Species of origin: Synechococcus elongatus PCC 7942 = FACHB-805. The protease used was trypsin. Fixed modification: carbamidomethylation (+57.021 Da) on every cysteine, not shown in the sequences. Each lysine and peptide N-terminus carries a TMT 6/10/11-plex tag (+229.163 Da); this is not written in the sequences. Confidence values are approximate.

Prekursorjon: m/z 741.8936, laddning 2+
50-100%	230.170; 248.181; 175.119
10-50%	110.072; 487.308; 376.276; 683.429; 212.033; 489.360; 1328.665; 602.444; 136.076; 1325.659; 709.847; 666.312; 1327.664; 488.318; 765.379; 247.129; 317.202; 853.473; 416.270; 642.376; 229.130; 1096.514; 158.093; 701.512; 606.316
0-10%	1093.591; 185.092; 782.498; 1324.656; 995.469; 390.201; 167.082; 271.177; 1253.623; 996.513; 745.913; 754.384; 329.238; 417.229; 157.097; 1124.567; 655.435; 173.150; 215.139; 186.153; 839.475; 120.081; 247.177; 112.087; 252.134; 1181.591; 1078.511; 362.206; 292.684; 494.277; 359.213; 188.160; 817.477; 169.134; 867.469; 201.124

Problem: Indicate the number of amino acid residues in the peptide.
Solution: Length: 10 residues.

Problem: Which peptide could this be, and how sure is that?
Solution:
- CFEVTETVIR	99%

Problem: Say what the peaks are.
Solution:
tag ion 230.170
y1 175.119
b3 666.312
y4 488.318
b4 765.379
b7 1096.514
y1-NH3 158.093
y9 1093.591
b6 995.469
b1 390.201
y2-NH3 271.177
immonium F 120.081
immonium R-NH3 112.087
b7-H2O 1078.511
a1 362.206
y7 817.477